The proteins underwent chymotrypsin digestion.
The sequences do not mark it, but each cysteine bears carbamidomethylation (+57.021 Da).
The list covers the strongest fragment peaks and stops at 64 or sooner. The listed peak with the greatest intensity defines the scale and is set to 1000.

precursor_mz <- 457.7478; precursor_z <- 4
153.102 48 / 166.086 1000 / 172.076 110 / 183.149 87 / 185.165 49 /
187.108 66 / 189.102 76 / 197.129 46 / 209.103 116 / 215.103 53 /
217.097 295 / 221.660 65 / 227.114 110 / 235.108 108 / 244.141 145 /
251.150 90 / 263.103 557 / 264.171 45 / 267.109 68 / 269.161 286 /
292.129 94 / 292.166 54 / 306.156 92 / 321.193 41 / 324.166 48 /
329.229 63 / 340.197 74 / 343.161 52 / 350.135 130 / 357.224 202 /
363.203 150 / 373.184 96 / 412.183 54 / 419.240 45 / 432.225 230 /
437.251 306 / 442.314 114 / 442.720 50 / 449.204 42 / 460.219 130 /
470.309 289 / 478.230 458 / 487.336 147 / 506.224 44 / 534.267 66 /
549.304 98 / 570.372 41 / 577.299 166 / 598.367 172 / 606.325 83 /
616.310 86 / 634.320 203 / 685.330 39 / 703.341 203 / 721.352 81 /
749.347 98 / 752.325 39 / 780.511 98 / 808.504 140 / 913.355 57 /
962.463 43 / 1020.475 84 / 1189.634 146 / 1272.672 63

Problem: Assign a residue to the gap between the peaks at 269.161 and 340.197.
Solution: Taking the difference yields 71.036, in agreement with alanine (A), residue mass 71.037.

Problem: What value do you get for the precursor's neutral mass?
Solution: The calculation (m/z − 1.00728) × 4 returns 1826.962 Da.

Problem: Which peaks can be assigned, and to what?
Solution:
269.161,y2
340.197,y3
437.251,y4
1020.475,y9
244.141,b2
357.224,b3
470.309,b4
598.367,b5
808.504,b7
1189.634,b10
251.150,y2-H2O
419.240,y4-H2O
227.114,b2-NH3
1272.672,b11-H2O
329.229,a3
442.314,a4
570.372,a5
780.511,a7
306.156,int(PAH)

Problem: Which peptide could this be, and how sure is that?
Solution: SRILQPIHEDTTPAHL
Confidence: secure

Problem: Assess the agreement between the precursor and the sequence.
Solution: The calculated m/z comes out at 457.7483, for an error of -1.0 ppm.

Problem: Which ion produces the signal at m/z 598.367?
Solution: The peak at m/z 598.367 is the ion b5, which here means the first 5 residues (SRILQ), charge 1+.

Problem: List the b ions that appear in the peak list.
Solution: b2, b3, b4, b5, b7 and b10.